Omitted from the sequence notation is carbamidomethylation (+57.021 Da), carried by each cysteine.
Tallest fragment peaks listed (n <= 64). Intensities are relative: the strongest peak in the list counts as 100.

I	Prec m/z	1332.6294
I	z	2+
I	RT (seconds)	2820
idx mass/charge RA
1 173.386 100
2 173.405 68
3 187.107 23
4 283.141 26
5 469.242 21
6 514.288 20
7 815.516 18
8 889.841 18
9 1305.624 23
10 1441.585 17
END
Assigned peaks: {"y3-H2O": 283.141, "y2": 187.107, "b12": 1305.624, "y5": 469.242, "b5": 514.288}
Peptide matches:
#1 ATELVESDPTYVMLQQFENPANPA - 60%
Measured neutral mass: 2663.244 Da

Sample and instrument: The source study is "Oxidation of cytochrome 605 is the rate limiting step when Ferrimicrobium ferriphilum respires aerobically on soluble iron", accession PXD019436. The sample was obtained from Ferrimicrobium acidiphilum DSM 19497. Sample details: run type: fraction series; strain: DSM 19497; material: cells; fraction: basic reverse phase fraction 09. Proteins were proteolysed with trypsin. Data were collected with HCD fragmentation on Orbitrap Fusion.